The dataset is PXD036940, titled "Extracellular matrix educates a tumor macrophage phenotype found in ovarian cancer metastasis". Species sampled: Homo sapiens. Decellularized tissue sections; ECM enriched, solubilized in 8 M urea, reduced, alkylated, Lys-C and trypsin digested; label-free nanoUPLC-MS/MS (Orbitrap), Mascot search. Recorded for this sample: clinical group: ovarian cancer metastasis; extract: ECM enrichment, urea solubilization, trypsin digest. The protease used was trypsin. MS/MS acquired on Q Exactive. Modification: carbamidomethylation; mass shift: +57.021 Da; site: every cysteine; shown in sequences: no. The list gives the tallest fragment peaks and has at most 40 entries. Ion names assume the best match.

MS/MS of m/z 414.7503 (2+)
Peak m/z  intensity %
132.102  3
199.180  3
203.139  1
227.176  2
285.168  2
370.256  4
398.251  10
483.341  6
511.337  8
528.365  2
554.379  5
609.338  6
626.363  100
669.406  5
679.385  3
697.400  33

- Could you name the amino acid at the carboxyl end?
  L/I, leucine or isoleucine.

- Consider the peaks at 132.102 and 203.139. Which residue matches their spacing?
  The gap equals 71.037 and corresponds to alanine (A), which has a residue mass of 71.037.

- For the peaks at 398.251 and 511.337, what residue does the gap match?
  Difference 113.086, in line with leucine or isoleucine (L/I) (residue mass 113.084).

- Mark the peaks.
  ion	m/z
y1	132.102
y2	203.139
b2	285.168
b3	398.251
b4	511.337
b5	626.363
b6	697.400
b5-17	609.338
b6-18	679.385
a3	370.256
a4	483.341
a6	669.406
internal-II-28	199.180
internal-II	227.176

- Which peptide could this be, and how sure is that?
  1. RQIIDAI (prob. 99%)

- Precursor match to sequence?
  m/z (calc) = 414.7505; error = -0.5 ppm.

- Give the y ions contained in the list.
  y1 and y2.

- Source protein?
  Collagen alpha-3(VI) chain (COL6A3, P12111), residues 1700 to 1706.